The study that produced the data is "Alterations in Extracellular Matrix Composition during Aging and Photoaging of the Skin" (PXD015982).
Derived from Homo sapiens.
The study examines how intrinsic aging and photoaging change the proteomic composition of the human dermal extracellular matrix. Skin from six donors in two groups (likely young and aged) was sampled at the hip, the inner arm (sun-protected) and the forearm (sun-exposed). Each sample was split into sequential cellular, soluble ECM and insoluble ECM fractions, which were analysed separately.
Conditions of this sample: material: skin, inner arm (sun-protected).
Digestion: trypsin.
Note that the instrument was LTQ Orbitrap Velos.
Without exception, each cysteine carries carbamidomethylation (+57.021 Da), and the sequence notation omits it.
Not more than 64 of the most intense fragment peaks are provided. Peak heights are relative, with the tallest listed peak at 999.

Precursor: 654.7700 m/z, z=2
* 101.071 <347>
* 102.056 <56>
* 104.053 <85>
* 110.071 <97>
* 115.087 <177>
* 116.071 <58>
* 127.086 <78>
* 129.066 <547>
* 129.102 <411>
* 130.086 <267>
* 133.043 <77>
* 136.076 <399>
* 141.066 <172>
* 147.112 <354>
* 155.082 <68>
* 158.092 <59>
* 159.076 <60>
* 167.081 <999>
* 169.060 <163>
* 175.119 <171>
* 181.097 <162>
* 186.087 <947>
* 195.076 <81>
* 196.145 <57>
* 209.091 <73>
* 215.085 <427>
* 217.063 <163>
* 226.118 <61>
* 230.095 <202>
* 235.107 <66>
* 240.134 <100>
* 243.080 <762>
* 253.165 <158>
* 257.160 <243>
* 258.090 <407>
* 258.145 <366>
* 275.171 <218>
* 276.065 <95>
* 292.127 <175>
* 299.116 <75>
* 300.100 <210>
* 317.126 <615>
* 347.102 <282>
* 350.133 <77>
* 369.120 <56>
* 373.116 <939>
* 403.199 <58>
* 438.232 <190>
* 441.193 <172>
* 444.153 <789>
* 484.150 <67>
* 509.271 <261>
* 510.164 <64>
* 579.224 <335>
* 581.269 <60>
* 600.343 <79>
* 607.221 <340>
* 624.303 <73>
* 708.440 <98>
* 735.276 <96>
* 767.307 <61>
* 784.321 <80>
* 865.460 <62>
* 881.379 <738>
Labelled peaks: 147.11 [y(1)], 275.17 [y(2)], 438.23 [y(3)], 509.27 [y(4)], 624.30 [y(5)], 784.32 [y(6)], 881.38 [y(7)], 441.19 [y(7)(2+)], 243.08 [b(2)], 300.10 [b(3)], 129.10 [y(1)-18], 130.09 [y(1)-17], 257.16 [y(2)-18], 258.15 [y(2)-17], 767.31 [y(6)-17], 215.09 [a(2)], 317.13 [int(MGQ)], 347.10 [int(CDA)], 350.13 [int(DAY)], 373.12 [int(PCD)], 444.15 [int(PCDA)], 510.16 [int(CDAY)], 607.22 [int(PCDAY)], 735.28 [int(PCDAYQ)], 101.07 [imm. Q], 104.05 [imm. M], 133.04 [imm. C(cam)], 136.08 [imm. Y]
Matches:
- (pyro)-QMGQPCDAYQK (0.99)
Formula: C54H81N15O19S2
Monoisotopic mass: 1307.5275 Da
Share of listed intensity explained: 59%
Bonds covered: 9 of 10
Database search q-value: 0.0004
Observed mass: 1307.525 Da
Stretches of unproven order: Q1-M2